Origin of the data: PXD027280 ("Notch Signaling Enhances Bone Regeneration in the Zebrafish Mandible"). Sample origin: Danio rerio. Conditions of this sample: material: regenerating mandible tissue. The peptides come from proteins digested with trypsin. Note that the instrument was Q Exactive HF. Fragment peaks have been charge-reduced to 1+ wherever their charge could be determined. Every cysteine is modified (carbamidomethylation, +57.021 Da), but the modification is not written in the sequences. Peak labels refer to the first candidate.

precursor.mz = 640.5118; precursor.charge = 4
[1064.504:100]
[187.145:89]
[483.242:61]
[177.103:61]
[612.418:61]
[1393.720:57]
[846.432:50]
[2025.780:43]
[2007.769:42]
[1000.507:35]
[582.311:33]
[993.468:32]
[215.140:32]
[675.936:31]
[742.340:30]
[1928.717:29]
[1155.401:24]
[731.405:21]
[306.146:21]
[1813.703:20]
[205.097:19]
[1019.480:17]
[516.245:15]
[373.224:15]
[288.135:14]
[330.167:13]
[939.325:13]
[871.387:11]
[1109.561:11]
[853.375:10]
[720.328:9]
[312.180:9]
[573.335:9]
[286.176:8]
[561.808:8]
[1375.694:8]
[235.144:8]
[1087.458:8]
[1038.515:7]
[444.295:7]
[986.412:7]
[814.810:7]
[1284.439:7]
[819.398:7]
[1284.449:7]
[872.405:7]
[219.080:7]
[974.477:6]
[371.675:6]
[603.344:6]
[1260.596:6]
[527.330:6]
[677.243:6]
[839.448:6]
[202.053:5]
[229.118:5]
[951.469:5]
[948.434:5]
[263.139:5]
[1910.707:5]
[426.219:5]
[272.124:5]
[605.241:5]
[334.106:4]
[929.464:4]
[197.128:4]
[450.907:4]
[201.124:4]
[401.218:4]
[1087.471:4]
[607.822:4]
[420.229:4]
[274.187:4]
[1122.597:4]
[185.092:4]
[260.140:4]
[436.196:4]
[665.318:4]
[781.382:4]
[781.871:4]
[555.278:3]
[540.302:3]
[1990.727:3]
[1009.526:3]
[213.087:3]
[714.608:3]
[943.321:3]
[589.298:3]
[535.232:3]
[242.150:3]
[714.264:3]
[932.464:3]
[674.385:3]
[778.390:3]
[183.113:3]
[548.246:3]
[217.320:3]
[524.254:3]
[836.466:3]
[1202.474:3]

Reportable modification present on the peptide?
Yes, it has deamidation on N7.

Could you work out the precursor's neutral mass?
Applying (m/z − 1.00728) × 4 yields 2558.018 Da.

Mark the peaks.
{"177.103": "a(2)", "205.097": "b(2)", "288.135": "b(3)-H2O", "306.146": "b(3)", "312.180": "y(2)", "330.167": "internal TLD", "371.675": "y(6)++", "401.218": "b(4)-H2O", "426.219": "y(3)", "436.196": "y(7)++", "483.242": "y(4)", "516.245": "b(5)-H2O", "535.232": "y(9)-H2O++", "582.311": "y(5)", "605.241": "y(15)+++", "675.936": "y(17)+++", "714.264": "y(18)+++", "742.340": "y(6)", "814.810": "y(13)++", "853.375": "y(7)-H2O", "871.387": "y(7)", "986.412": "y(8)", "1087.458": "y(9)", "1202.474": "y(10)", "1813.703": "y(15)", "1910.707": "y(16)-H2O", "1928.717": "y(16)", "2007.769": "y(17)-H2O", "2025.780": "y(17)"}

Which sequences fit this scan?
1. GFTLDPN[Deamidated]GQHCEDTDECVGNHR - 0.95

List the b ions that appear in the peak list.
b2 and b3.

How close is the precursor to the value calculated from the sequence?
The calculated value is m/z 640.5119, and the resulting error is -0.2 ppm.

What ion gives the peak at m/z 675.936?
The peak at m/z 675.936 is assigned to y(17)+++, which represents the last 17 residues (PNGQHCEDTDECVGNHR), charge 3+.